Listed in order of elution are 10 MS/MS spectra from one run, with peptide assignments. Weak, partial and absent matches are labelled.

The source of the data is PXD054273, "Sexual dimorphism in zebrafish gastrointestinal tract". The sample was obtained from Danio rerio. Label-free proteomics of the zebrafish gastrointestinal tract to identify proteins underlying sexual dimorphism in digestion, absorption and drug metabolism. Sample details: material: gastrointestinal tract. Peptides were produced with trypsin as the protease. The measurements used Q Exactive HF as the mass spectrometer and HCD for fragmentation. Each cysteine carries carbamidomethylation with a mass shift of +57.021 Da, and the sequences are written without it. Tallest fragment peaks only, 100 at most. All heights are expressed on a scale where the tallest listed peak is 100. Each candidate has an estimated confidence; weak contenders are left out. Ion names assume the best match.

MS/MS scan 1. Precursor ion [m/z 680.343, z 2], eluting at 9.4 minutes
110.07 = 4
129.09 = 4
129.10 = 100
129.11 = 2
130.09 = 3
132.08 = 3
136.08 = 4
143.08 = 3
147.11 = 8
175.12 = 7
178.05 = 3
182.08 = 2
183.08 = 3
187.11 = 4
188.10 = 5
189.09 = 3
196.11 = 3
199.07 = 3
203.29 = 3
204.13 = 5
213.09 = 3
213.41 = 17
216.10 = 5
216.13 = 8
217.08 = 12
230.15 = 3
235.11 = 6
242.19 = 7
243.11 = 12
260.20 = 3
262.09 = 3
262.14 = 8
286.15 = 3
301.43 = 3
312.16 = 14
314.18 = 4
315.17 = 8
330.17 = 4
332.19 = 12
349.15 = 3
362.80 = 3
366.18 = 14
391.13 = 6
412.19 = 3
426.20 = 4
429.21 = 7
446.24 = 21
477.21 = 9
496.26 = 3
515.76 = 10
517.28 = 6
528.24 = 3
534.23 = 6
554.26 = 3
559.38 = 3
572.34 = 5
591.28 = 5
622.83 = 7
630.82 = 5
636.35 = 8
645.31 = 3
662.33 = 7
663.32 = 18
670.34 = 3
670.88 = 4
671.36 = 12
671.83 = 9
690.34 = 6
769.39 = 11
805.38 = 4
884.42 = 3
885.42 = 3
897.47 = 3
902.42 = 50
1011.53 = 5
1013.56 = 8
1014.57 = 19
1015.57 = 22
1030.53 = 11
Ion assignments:
262.14	y2
591.28	y5
690.34	y6
902.42	y8
1030.53	y9
515.76	y9^2
622.83	y11^2
217.08	b2
330.17	b3
670.34	b6
1011.53	b9
884.42	y8-18
199.07	b2-18
312.16	b3-18
189.09	a2
671.83	precursor-17^2
426.20	int(PDVN)
429.21	int(VNQS)
885.42	y8-18 isotope
Rank 1: DTIKPDVNQSKD (firm, 99%)
Modifications: none | Cleavages seen: 8 of 11

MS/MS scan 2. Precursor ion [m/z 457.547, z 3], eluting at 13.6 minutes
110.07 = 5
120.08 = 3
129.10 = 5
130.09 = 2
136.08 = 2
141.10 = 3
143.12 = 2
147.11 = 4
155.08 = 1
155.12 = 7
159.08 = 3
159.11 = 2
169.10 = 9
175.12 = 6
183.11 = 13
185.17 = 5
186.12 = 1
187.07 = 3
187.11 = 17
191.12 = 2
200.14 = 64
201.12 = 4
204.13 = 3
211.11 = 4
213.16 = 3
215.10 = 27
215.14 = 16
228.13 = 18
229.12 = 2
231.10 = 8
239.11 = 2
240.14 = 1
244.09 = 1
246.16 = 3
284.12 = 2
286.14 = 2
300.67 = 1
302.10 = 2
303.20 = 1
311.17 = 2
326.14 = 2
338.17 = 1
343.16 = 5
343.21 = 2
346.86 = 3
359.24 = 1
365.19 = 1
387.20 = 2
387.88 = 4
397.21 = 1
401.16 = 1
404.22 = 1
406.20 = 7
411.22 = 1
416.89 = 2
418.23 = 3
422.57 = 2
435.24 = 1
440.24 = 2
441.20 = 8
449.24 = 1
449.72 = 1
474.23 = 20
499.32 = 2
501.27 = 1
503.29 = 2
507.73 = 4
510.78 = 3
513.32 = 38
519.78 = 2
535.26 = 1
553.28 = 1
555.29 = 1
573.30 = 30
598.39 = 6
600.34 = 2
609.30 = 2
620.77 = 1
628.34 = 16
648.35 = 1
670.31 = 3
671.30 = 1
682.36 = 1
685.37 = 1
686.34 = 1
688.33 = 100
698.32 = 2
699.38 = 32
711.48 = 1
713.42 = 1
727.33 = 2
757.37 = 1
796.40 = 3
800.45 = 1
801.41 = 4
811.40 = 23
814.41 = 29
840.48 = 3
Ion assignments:
175.12	y1
435.24	y3
686.34	y5
757.37	y6
507.73	y8^2
620.77	y10-17^2
110.07	H immonium
136.08	Y immonium
Rank 1: IQDPCAHNPYR (speculative, 35%)

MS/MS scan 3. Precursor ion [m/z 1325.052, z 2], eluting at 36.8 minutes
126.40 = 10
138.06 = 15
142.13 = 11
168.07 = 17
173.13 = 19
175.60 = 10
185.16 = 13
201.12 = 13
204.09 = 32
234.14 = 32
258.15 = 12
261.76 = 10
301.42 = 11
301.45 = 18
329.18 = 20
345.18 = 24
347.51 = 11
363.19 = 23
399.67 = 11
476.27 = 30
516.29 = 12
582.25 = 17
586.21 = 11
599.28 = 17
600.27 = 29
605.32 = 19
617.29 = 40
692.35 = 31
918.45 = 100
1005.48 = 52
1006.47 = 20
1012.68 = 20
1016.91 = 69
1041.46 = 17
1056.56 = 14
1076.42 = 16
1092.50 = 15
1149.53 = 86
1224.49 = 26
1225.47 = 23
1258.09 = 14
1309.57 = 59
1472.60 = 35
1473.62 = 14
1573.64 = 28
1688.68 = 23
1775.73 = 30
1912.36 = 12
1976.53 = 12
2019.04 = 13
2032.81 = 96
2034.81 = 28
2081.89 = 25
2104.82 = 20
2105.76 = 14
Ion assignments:
234.14	y2
363.19	y3
476.27	y4
605.32	y5
692.35	y6
918.45	y8
1005.48	y9
1092.50	y10
1149.53	y11
1309.57	y12
1472.60	y13
1573.64	y14
1688.68	y15
1775.73	y16
2032.81	y18
1016.91	y18^2
201.12	b2
258.15	b3
329.18	b4
617.29	b7
1076.42	b11
345.18	y3-18
599.28	b7-18
600.27	b7-17
173.13	a2
Rank 1: TVGASSNPCSDTYCGSSPESEIESK (firm, 99%)
Modifications: only the fixed ones | Cleavages seen: 18 of 24

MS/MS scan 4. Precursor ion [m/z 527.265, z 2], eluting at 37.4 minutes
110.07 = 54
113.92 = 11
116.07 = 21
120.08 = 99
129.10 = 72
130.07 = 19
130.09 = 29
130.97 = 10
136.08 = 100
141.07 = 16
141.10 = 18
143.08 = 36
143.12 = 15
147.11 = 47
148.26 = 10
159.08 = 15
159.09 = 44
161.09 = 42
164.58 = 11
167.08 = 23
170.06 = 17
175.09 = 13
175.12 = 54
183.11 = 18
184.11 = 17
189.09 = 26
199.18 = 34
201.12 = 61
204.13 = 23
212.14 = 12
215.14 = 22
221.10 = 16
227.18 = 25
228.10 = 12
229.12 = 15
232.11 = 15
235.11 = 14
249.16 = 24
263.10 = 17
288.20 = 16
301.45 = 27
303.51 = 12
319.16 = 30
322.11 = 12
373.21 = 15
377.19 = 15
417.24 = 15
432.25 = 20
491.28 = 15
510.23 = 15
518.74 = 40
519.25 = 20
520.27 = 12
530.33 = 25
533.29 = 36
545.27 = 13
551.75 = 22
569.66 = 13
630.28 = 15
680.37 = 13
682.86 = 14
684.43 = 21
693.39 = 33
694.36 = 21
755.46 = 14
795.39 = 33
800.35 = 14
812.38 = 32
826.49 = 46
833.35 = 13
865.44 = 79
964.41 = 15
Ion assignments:
175.12	y1
288.20	y2
417.24	y3
530.33	y4
693.39	y5
865.44	y7
189.09	b2
228.10	b3-18
161.09	a2
518.74	precursor-17^2
136.08	Y immonium
Rank 1: STGDYLELR (firm, 99%)
Modifications: none | Cleavages seen: 6 of 8

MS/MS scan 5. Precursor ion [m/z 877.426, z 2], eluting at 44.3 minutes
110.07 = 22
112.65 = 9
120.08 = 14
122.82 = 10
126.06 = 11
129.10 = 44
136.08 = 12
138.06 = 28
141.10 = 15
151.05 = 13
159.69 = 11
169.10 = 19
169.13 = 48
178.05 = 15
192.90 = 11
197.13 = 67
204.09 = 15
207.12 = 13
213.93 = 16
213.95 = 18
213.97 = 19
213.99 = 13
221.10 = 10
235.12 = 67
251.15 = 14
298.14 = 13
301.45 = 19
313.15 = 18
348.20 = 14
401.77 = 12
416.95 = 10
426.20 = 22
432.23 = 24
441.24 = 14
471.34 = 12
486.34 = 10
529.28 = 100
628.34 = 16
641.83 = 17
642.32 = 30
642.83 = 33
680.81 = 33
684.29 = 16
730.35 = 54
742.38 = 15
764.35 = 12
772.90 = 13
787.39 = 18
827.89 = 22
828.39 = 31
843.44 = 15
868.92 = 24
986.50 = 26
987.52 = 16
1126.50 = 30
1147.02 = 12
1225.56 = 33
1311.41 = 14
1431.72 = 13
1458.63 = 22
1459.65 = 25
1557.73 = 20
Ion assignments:
432.23	y3
529.28	y4
628.34	y5
742.38	y6
843.44	y7
1458.63	y12
1557.73	y13
827.89	y14^2
197.13	b2
1126.50	b10
1225.56	b11
730.35	b13^2
169.13	a2
868.92	precursor-17^2
348.20	int(PHI)
426.20	int(PVND)
110.07	H immonium
136.08	Y immonium
828.39	y14^2 isotope
1459.65	y12 isotope
Rank 1: VPVNDEEQTNVPHIY (firm, 99%)
Modifications: none | Cleavages seen: 9 of 14

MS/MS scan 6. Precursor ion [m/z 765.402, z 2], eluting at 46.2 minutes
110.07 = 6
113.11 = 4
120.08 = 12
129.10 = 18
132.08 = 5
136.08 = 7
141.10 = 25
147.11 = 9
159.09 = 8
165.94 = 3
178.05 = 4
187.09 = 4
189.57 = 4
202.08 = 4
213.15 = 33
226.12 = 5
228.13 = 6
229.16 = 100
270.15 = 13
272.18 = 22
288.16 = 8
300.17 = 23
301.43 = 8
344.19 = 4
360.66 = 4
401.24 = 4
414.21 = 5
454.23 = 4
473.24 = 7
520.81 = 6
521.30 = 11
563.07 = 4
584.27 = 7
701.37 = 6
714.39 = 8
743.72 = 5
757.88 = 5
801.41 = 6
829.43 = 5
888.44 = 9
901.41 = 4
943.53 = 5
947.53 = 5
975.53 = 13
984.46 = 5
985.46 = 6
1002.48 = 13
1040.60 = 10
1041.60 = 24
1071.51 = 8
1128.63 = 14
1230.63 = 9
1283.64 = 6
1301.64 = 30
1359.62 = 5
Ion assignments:
229.16	y2
1230.63	y11
300.17	b2
414.21	b3
829.43	b7
1301.64	b11
1283.64	b11-18
272.18	a2
270.15	int(SSL-18)
288.16	int(SSL)
344.19	int(TNK)
473.24	int(TNKE)
159.09	W immonium
Rank 1: IWNSSLQTNKEPI (fair, 80%)

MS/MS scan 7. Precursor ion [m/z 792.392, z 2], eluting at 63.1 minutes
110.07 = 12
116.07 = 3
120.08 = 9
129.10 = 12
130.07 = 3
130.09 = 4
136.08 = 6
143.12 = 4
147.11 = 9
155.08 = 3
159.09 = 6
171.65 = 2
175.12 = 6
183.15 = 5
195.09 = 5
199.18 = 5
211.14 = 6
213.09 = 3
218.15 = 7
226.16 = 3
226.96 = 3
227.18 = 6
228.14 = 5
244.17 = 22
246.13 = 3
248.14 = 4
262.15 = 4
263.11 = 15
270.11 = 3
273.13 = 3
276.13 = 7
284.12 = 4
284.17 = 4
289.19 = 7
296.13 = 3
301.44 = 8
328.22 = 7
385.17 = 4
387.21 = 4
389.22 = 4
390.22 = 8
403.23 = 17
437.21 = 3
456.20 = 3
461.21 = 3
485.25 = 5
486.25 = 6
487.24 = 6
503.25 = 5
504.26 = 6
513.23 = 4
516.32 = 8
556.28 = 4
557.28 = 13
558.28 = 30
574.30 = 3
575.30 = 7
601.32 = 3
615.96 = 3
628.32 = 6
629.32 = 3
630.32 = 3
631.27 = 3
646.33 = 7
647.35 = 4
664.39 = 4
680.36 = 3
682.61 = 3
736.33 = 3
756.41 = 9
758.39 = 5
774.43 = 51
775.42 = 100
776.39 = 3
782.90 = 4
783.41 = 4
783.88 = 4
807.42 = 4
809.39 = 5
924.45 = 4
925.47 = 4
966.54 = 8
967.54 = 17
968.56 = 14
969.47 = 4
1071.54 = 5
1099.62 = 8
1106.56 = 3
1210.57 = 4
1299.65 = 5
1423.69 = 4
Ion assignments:
147.11	y1
244.17	y2
807.42	y6
1071.54	y8
155.08	b2
284.12	b3
385.17	b4
513.23	b5
129.10	y1-18
130.09	y1-17
226.16	y2-18
783.88	precursor-17^2
136.08	Y immonium
159.09	W immonium
Rank 1: PGETQTYTWYLPK (fair, 65%)

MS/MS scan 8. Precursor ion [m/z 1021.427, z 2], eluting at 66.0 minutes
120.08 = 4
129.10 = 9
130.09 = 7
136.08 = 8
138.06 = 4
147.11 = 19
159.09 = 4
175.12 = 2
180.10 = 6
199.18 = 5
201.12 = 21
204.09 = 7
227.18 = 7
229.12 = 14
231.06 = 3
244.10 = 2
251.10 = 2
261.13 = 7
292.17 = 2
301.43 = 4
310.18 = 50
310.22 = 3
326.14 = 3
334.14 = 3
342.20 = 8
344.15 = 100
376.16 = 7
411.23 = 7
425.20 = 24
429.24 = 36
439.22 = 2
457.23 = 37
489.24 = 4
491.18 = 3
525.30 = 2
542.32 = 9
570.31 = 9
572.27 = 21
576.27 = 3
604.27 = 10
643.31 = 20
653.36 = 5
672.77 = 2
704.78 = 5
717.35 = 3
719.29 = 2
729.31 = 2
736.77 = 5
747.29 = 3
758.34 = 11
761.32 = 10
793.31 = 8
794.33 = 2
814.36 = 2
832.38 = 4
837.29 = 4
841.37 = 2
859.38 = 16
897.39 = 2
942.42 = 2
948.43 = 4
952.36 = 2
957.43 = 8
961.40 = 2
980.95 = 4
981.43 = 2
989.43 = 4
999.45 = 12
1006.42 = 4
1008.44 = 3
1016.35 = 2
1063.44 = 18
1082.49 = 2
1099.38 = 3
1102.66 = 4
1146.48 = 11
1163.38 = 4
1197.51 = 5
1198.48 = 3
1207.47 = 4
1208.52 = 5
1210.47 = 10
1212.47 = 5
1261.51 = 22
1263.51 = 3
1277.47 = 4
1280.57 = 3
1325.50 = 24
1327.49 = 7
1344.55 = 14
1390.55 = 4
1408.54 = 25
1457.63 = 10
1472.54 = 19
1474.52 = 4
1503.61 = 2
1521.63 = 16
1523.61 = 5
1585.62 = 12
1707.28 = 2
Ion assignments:
147.11	y1
310.18	y2
425.20	y3
572.27	y4
643.31	y5
758.34	y6
859.38	y7
1210.47	y10
1325.50	y11
1472.54	y12
736.77	y12^2
1585.62	y13
793.31	y13^2
229.12	b2
344.15	b3
457.23	b4
570.31	b5
717.35	b6
832.38	b7
129.10	y1-18
130.09	y1-17
292.17	y2-18
841.37	y7-18
1408.54	y12-64
1521.63	y13-64
761.32	y13-64^2
326.14	b3-18
439.22	b4-18
653.36	b6-64
814.36	b7-18
201.12	a2
429.24	a4
542.32	a5
989.43	precursor-64^2
199.18	int(IL-28)
227.18	int(IL)
231.06	int(DD)
261.13	int(LM(ox))
334.14	int(DAF)
342.20	int(DIL)
376.16	int(LM(ox)D)
489.24	int(DILM(ox))
120.08	F immonium
136.08	Y immonium
Rank 1: LDDILM(ox)DM(diox)GMTDAFDYK (tentative, 60%); LDDILM(ox)DMGM(diox)TDAFDYK (speculative, 30%)

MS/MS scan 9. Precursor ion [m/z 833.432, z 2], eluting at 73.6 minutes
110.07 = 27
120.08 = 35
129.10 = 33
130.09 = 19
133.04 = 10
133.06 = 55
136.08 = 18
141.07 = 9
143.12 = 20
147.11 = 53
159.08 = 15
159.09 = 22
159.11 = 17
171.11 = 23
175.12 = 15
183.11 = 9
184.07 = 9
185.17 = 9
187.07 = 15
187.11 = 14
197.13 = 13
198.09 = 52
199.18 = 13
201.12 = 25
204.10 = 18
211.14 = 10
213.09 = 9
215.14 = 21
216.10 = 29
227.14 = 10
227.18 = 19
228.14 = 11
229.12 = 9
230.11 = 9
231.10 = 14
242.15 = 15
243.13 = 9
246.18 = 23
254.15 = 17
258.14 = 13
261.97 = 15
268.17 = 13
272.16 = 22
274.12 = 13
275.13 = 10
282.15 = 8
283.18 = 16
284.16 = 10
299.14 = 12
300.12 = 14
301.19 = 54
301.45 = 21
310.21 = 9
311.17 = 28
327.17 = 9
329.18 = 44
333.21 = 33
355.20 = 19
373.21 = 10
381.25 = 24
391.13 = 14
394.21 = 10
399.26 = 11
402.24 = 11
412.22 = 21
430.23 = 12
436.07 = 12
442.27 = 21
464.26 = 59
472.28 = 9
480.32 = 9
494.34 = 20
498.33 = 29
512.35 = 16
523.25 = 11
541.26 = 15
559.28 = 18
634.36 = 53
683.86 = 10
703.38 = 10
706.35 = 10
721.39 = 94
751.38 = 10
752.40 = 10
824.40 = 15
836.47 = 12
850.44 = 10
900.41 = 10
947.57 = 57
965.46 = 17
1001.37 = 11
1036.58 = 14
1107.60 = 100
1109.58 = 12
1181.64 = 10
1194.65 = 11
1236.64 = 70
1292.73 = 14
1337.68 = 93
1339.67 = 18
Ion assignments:
147.11	y1
246.18	y2
333.21	y3
464.26	y4
634.36	y6
721.39	y7
947.57	y9
1107.60	y10
1236.64	y11
1337.68	y12
159.08	b2
216.10	b3
329.18	b4
430.23	b5
559.28	b6
129.10	y1-18
130.09	y1-17
703.38	y7-18
141.07	b2-18
198.09	b3-18
311.17	b4-18
412.22	b5-18
541.26	b6-18
301.19	a4
402.24	a5
143.12	int(GL-28)
159.11	int(SV-28)
171.11	int(GL)
183.11	int(LS-18)
187.11	int(SV)
197.13	int(LT-18)
199.18	int(IL-28)
201.12	int(LS)
213.09	int(TE-18)
215.14	int(LT)
227.18	int(IL)
231.10	int(TE)
254.15	int(TGL-18)
258.14	int(LSG)
272.16	int(TGL)
274.12	int(CI)
373.21	int(TGLT)
133.04	C(cam) immonium
Rank 1: GTGLTECILSGIMSVK (firm, 99%)
Modifications: only the fixed ones | Cleavages seen: 12 of 15

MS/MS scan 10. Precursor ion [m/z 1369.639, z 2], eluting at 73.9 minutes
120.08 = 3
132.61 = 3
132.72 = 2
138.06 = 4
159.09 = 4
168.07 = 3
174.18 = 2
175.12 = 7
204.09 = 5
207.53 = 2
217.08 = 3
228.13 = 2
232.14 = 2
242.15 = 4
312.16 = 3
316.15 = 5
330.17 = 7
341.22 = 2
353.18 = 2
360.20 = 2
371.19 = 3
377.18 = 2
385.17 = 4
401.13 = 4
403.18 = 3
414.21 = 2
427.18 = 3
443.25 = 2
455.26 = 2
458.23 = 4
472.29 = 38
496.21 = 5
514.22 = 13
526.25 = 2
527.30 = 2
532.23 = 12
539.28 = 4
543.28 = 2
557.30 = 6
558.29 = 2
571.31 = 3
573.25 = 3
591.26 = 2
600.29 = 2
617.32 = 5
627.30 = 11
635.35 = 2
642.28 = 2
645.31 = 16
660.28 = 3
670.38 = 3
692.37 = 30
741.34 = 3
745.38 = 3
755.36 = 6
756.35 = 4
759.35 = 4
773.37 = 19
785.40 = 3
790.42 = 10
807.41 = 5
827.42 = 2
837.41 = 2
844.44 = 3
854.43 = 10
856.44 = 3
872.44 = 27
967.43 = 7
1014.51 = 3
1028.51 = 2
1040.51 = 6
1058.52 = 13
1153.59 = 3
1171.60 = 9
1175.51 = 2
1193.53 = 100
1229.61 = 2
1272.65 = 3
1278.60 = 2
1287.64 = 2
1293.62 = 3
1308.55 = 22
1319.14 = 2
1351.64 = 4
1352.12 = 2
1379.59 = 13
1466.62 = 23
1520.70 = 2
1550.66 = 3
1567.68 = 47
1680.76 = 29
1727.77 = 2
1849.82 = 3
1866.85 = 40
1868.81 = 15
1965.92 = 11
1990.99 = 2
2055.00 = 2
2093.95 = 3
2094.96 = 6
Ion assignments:
175.12	y1
472.29	y4
635.35	y5
692.37	y6
807.41	y7
967.43	y8
1193.53	y10
1308.55	y11
1379.59	y12
1466.62	y13
1567.68	y14
1680.76	y15
1866.85	y16
1965.92	y17
2093.95	y18
316.15	b3
403.18	b4
532.23	b5
645.31	b6
773.37	b7
872.44	b8
1058.52	b9
1171.60	b10
1272.65	b11
455.26	y4-17
1175.51	y10-18
1550.66	y14-17
1849.82	y16-17
385.17	b4-18
514.22	b5-18
627.30	b6-18
755.36	b7-18
756.35	b7-17
854.43	b8-18
1040.51	b9-18
1153.59	b10-18
617.32	a6
745.38	a7
844.44	a8
217.08	int(SE)
228.13	int(QV)
242.15	int(LQ)
312.16	int(LSE-18)
330.17	int(LSE)
341.22	int(LQV)
353.18	int(ELQ-18)
371.19	int(ELQ)
414.21	int(QVW)
443.25	int(LSEL)
458.23	int(SELQ)
527.30	int(LQVW)
159.09	W immonium
2094.96	y18 isotope
Rank 1: SDLSELQVWITSADPECDGYPSLR (firm, 99%)
Modifications: only the fixed ones | Cleavages seen: 18 of 23